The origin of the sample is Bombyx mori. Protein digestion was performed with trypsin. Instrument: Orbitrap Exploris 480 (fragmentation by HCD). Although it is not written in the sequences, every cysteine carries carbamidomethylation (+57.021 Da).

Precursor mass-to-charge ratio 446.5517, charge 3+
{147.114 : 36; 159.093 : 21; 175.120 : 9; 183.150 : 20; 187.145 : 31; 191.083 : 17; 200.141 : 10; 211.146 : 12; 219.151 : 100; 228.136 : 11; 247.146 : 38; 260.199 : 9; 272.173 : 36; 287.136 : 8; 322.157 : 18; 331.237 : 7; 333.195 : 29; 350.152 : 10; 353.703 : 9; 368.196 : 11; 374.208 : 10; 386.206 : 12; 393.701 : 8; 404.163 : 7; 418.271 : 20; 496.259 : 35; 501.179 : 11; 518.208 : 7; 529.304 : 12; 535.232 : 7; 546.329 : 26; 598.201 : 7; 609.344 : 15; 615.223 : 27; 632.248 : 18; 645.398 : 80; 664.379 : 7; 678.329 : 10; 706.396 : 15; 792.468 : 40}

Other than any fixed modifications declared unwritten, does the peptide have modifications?
No.

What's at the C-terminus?
K, that is, lysine.

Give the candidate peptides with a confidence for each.
KDCNNPIYWK (99%)

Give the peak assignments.
y1	147.114
imm(W)	159.093
y2	333.195
y5^2+	353.703
internal-PIY	374.208
b3	404.163
y3	496.259
b4-17	501.179
b4	518.208
y4	609.344
b5-17	615.223
b5	632.248
y5	706.396
Probable second peptide in the scan: VFVQSAIK/2 at m/z 446.27, with b2 247.146, y2 260.199, y3 331.237, y4 418.271, y5 546.329, y6 645.398, y7 792.468